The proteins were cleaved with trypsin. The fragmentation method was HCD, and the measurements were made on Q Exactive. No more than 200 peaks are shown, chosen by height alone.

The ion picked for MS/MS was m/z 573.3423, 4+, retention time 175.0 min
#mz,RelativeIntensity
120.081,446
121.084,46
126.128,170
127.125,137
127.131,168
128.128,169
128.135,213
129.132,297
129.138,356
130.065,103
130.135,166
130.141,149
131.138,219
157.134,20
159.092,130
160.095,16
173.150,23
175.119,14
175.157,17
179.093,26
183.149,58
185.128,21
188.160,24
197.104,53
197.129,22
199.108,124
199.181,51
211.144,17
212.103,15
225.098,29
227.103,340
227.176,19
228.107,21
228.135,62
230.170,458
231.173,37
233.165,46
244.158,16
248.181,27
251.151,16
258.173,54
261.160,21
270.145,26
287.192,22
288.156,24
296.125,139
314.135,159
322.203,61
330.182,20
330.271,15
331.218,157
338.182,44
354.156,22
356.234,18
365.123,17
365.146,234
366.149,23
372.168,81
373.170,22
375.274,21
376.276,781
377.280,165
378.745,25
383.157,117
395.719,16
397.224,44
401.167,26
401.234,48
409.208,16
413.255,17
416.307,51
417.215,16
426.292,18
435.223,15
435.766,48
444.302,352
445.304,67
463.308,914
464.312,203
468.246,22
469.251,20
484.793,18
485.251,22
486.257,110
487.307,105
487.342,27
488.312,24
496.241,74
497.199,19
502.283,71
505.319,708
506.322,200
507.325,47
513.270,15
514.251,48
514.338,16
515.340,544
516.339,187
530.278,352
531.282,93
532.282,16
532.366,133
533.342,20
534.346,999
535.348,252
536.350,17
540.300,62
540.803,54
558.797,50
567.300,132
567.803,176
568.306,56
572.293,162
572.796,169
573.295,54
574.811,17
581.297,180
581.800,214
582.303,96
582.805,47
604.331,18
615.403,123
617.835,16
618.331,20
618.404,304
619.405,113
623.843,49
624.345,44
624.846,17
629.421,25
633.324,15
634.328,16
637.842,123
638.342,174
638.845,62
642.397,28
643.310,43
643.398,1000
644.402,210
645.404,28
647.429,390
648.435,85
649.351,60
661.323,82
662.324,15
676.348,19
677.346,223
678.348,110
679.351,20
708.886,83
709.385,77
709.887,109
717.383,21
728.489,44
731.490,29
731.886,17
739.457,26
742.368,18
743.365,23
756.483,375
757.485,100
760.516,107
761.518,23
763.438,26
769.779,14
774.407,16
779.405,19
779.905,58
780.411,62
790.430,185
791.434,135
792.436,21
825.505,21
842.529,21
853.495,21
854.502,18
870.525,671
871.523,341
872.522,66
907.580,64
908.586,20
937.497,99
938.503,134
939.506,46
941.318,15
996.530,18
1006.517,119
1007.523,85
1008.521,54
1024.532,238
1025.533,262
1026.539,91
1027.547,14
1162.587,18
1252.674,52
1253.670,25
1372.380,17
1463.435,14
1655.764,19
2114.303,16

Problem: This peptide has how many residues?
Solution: Residue count: 17.

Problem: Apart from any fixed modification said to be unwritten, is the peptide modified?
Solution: Yes, namely a TMT 6/10/11-plex tag on the N-terminus and a TMT 6/10/11-plex tag on K17.

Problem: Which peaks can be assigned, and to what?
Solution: b4 643.398; y3 534.346; y2 463.308; y1 376.276; b6 870.525; b3 515.340; intact tag 230.170; immonium F 120.081; y4 647.429; b5 756.483; reporter ion 129.138; b2 444.302; b6 13C 871.523; internal-PE 227.103; reporter ion 129.132; y3 13C 535.348; reporter ion 131.138; reporter ion 128.135; b4 13C 644.402; y2 13C 464.312; y3-H2O 516.339; reporter ion 126.128; reporter ion 128.128; reporter ion 127.131; reporter ion 130.135; y1 13C 377.280; internal-PES 314.135; b1 331.218; reporter ion 130.141; internal-PES-H2O 296.125; reporter ion 127.125; internal-PE-CO 199.108; a4 615.403; y5 760.516; b5 13C 757.485; y4 13C 648.435; internal-PESSLF 661.323; b2 13C 445.304; b6 13C2 872.522; y6 907.580; internal-LN 228.135; b10-H2O 1252.674; internal-II-CO 199.181; a2 416.307; internal-PESSL 514.251; internal-LF-CO 233.165; immonium F 13C 121.084; a5 728.489; intact tag 13C 231.173; b4 13C2 645.404; a3 487.342; b5-NH3 739.457; internal-PESS 401.167; internal-SSL-H2O 270.145; b10-H2O 13C 1253.670; y4-H2O 629.421; internal-SSL 288.156; y5 13C 761.518; b6-NH3 853.495; a6 842.529; internal-LA 185.128; internal-PE 13C 228.107; internal-LF 261.160; internal-LA-CO 157.134; y6 13C 908.586; internal-II 227.176; b6-NH3 13C 854.502; b2-H2O 426.292; y3 13C2 536.350; internal-PESSLF 13C 662.324; internal-NP 212.103; internal-SSLF 435.223

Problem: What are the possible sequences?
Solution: [+229.1629]-TLAQLNPESSLFIIASK[+229.1629], confident, 99%